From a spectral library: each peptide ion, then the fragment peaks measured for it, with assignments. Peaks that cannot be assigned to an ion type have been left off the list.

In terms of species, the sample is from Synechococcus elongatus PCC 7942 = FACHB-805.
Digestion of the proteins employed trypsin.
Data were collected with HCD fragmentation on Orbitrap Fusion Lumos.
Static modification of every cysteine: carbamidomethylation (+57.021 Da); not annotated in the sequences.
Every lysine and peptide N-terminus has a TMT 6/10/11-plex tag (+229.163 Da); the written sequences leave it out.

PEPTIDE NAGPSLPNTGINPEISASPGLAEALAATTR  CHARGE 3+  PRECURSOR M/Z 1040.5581
155.082 6 internal-GP
175.119 8 y1
199.108 15 internal-PE-CO
212.103 30 internal-PN
227.103 41 internal-PE
230.171 5 whole tag
268.166 5 internal-PGL
285.156 5 internal-GIN
295.141 10 internal-PNT-H2O
313.151 9 internal-PNT
339.204 4 internal-PGLA
340.187 12 internal-PEI
341.146 15 internal-NPE
344.214 7 b1
370.173 10 internal-PNTG
377.215 4 y3
386.204 4 internal-NTGI
415.251 10 b2
427.219 6 internal-PEIS
448.252 7 y4
454.231 4 internal-INPE
472.272 14 b3
483.257 6 internal-PNTGI
519.289 8 y5
539.284 4 internal-PGLAEA
585.828 5 y12++
597.300 11 internal-PNTGIN
628.363 4 a5
632.374 6 y6
638.348 6 b5-H2O
656.358 27 b5
703.410 10 y7
741.447 23 a6
751.431 14 b6-H2O
769.442 100 b6
832.454 8 y8
903.491 11 y9
980.538 11 b8
1073.597 8 y11
1081.585 6 b9
1138.607 19 b10
1170.649 58 y12
1223.697 5 a11
1251.691 16 b11
1257.682 28 y13
1328.718 13 y14
1365.734 20 b12
1415.751 31 y15
1528.836 8 y16
1754.931 13 y18
1868.971 4 y19
Confidence in the match: confident, 99%

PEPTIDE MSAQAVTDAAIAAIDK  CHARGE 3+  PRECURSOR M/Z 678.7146
143.118 8 internal-AV-CO
157.134 14 internal-AI-CO
171.113 7 internal-AV
173.129 13 internal-VT-CO
185.129 14 internal-AI
201.124 9 internal-VT
217.082 16 internal-TD
230.171 48 whole tag
256.166 7 internal-AAI
288.119 18 internal-TDA
298.140 6 internal-VTD-H2O
316.151 8 internal-VTD
376.276 57 y1
387.188 7 internal-AVTD
491.303 64 y2
519.282 12 b3
604.387 52 y3
605.382 8 y3 13C
647.339 44 b4
675.425 65 y4
690.377 7 a5
718.376 100 b5
746.462 74 y5
817.445 38 b6
859.546 17 y6
918.495 7 b7
930.584 8 y7
1033.520 21 b8
1104.556 15 b9
1175.593 28 b10
Confidence in the match: confident, 99%